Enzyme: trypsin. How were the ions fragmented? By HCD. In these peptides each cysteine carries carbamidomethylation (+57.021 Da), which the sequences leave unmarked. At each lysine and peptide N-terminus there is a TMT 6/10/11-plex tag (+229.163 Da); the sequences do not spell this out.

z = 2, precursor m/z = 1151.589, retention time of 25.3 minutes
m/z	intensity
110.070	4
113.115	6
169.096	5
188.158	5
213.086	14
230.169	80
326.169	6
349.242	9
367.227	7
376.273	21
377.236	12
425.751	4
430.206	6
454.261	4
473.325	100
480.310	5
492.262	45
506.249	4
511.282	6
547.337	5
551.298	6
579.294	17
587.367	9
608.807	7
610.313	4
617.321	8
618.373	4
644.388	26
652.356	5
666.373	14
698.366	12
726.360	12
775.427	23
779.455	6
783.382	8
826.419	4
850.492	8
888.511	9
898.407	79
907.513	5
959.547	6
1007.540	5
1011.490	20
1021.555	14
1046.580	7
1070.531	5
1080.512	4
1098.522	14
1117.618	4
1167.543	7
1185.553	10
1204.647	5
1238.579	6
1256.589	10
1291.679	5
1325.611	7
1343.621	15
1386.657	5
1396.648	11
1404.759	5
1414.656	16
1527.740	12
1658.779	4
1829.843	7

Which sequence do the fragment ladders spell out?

A neutral mass of 2301.163 Da follows from the precursor at m/z 1151.589 with charge 2+.

Series: y; read from: C-terminus; start: water plus a proton (19.018):
y1 376.273: +357.255 = K(+229.16)
y2 473.325: +97.052 = P
y3 587.367: +114.042 = N
y4 644.388: +57.021 = G
y5 775.427: +131.039 = M
y6 888.511: +113.084 = L/I
y7 959.547: +71.036 = A
y8 1046.580: +87.033 = S
y9 1117.618: +71.038 = A
y10 1204.647: +87.029 = S
y11 1291.679: +87.032 = S
y12 1404.759: +113.080 = L/I
Remaining mass between the last y ion and MH+: 897.41 = an unread stretch

Reading from the N-terminal end, the b series starts at a proton (1.007):
b1 377.236: +376.229 = F with the terminal +229.16
b2 492.262: +115.026 = D
b3 579.294: +87.032 = S
b4 726.360: +147.066 = F
b5 783.382: +57.022 = G
b6 898.407: +115.025 = D
b7 1011.490: +113.083 = L/I
b8 1098.522: +87.032 = S
b9 1185.553: +87.031 = S
b10 1256.589: +71.036 = A
b11 1343.621: +87.032 = S
b12 1414.656: +71.035 = A
b13 1527.740: +113.084 = L/I
b14 1658.779: +131.039 = M
b16 1829.843: +171.064 = possibly G + N (order not shown)
The last b ion falls 454.32 short of MH+ minus water, which corresponds to possibly K(+229.16) + P (order not shown)

It matches FDSFGDLSSASAIMGNPK, which is 2301.172 Da by calculation. Note that the steps do not separate L from I.

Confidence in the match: very strong, 99%
Explained peaks: 376.273 y1+, 473.325 y2+, 587.367 y3+, 644.388 y4+, 775.427 y5+, 888.511 y6+, 959.547 y7+, 1046.580 y8+, 1117.618 y9+, 1204.647 y10+, 1291.679 y11+, 1404.759 y12+, 377.236 b1+, 492.262 b2+, 579.294 b3+, 726.360 b4+, 783.382 b5+, 898.407 b6+, 1011.490 b7+, 1098.522 b8+, 1185.553 b9+, 1256.589 b10+, 1343.621 b11+, 1414.656 b12+, 1527.740 b13+, 1658.779 b14+, 1829.843 b16+, 1080.512 b8-H2O+, 1167.543 b9-H2O+, 1238.579 b10-H2O+, 1325.611 b11-H2O+, 1396.648 b12-H2O+, 349.242 a1+, 551.298 a3+, 698.366 a4+, 1070.531 a8+, 1386.657 a12+, 230.169 tag ion